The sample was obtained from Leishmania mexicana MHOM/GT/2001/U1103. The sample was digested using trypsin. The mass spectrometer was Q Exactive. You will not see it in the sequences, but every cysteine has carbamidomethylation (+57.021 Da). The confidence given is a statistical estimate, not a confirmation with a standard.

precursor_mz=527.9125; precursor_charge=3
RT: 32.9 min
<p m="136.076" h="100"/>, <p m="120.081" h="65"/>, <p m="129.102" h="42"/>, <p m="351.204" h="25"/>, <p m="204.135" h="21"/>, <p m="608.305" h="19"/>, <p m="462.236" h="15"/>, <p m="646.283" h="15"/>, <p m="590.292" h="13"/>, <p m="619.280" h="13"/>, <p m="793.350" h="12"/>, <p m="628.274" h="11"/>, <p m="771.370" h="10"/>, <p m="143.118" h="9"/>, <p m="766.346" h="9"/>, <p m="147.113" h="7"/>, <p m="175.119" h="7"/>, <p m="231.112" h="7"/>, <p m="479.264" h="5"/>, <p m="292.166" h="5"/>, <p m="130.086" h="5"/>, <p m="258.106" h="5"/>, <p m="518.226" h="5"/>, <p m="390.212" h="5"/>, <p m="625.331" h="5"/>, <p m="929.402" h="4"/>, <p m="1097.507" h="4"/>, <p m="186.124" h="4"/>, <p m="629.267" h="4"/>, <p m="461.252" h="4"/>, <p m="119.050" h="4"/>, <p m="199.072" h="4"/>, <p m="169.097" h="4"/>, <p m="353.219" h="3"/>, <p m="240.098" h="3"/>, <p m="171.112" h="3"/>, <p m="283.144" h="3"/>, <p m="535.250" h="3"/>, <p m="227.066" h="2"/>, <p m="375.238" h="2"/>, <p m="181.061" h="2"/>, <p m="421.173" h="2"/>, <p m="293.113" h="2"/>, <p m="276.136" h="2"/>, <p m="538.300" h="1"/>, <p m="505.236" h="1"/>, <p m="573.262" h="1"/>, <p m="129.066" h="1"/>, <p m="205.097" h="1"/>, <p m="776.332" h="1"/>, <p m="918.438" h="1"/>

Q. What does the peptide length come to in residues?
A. 12 residues.

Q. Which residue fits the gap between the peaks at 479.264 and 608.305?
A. Peak-to-peak difference 129.041; matches glutamate (E), residue mass 129.043.

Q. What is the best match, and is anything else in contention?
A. {"EDYKQFYEQFGK": "99%"}

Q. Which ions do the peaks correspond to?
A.
y1: 147.113
y2: 204.135
y3: 351.204
y4: 479.264
y5: 608.305
y6: 771.370
y7: 918.438
y1-H2O: 129.102
y1-NH3: 130.086
y2-H2O: 186.124
y4-H2O: 461.252
y4-NH3: 462.236
y5-H2O: 590.292
b2-H2O: 227.066
b4-H2O: 518.226
b5-H2O: 646.283
b6-H2O: 793.350
internal FG: 205.097
internal QF: 276.136
internal YK: 292.166
internal YE: 293.113
internal YEQ: 421.173
internal DYKQ: 535.250
imm. F: 120.081
imm. Y: 136.076

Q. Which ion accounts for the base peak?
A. The peak at m/z 136.076 is assigned to imm. Y, which represents the immonium ion of tyrosine.

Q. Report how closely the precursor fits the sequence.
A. We calculate m/z 527.9122, so the error is +0.6 ppm.

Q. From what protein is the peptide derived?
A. Heat shock protein 83-1 (LMXM_32_0312, E9B3L2), residues 404 to 415.